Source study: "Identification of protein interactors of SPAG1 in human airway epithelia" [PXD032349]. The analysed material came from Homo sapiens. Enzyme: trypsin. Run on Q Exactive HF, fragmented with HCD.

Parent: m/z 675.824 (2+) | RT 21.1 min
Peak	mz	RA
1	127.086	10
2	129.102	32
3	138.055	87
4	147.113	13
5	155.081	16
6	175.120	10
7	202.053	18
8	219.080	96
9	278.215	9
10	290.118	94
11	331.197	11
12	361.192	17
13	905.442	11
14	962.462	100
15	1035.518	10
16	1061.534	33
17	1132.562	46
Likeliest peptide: AM[Oxidation]AVGATEC[Carbamidomethyl]ISPK
Certainty: firm, 99%
Alternative assignments: none
Molecular formula: C55H95N15O20S2; Share of listed intensity explained: 74%; Stretches of unproven order: A1-M2, A6-I10, S11-P12
Annotated peaks: 129.10 -> y1-H2O, 147.11 -> y1, 155.08 -> b2-CH4SO, 219.08 -> b2, 290.12 -> b3, 331.20 -> y3, 905.44 -> y8, 962.46 -> y9, 1061.53 -> y10, 1132.56 -> y11